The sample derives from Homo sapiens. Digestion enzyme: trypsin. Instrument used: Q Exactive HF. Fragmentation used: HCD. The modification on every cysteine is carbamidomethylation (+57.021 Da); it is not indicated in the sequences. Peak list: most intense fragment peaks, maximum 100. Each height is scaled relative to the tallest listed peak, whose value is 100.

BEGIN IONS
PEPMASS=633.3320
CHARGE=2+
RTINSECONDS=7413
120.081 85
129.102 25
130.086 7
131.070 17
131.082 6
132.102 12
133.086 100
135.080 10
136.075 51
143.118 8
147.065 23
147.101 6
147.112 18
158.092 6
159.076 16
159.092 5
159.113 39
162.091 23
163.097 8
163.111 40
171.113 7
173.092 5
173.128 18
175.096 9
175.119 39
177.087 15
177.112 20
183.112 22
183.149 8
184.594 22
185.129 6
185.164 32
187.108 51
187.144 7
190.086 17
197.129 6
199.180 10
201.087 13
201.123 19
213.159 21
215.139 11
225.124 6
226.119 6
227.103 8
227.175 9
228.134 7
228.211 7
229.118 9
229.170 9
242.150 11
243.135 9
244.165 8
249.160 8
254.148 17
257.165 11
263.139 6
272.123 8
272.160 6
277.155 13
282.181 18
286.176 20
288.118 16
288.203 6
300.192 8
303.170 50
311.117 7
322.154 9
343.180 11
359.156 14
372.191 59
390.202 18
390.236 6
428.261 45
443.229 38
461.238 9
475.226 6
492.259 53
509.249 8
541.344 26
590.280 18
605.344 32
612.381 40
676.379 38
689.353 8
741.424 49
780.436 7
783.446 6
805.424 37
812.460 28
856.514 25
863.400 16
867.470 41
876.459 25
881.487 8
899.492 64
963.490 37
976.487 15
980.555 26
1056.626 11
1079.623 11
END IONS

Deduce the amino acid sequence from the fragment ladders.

A precursor at m/z 633.3320 with charge 2+ means a neutral mass of 1264.649 Da.

y series, C-terminal end first, starting from the mass of water plus a proton (19.018):
y1 175.119: +156.101 = R
y2 322.154: +147.035 = M(+15.99)
y4 492.259: +170.105 = a gap, perhaps A + V, or G + L/I
y5 605.344: +113.085 = L/I
y6 676.379: +71.035 = A
y7 805.424: +129.045 = E
y8 876.459: +71.035 = A
y9 963.490: +87.031 = S
Step from the final y ion to the whole peptide (MH+): 302.17 = an unresolved gap

b-ion ladder, read starting at the N-terminus, from a single proton (1.007):
b1 190.086: +189.079 = F with the terminal +42.01
b2 303.170: +113.084 = L/I
b3 390.202: +87.032 = S
b4 461.238: +71.036 = A
b5 590.280: +129.042 = E

The steps fix (ac)-FLSAEAL(170.105 Da)M(ox)R, where a mass stands for residues that they leave open. Mass does not tell L from I, so L stands for either.

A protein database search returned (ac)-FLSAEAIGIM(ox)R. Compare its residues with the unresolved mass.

GI accounts for the 170.105 gap (calc. 170.106).
Peptide mass: 1264.649 Da (calculated).

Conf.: 0.90
Peak labels: y1 (175.119); y2 (322.154); y4 (492.259); y5 (605.344); y6 (676.379); y7 (805.424); y8 (876.459); y9 (963.490); b1 (190.086); b2 (303.170); b3 (390.202); b4 (461.238); b5 (590.280); y1-NH3 (158.092); y4-CH4SO (428.261); y5-CH4SO (541.344); y6-CH4SO (612.381); y7-CH4SO (741.424); y8-CH4SO (812.460); y9-CH4SO (899.492); b3-H2O (372.191); b4-H2O (443.229); a1 (162.091); internal-AIG (242.150); internal-LSA-H2O (254.148); internal-AEA (272.123); internal-LSA (272.160); internal-SAE (288.118); internal-SAEA (359.156); immonium F (120.081)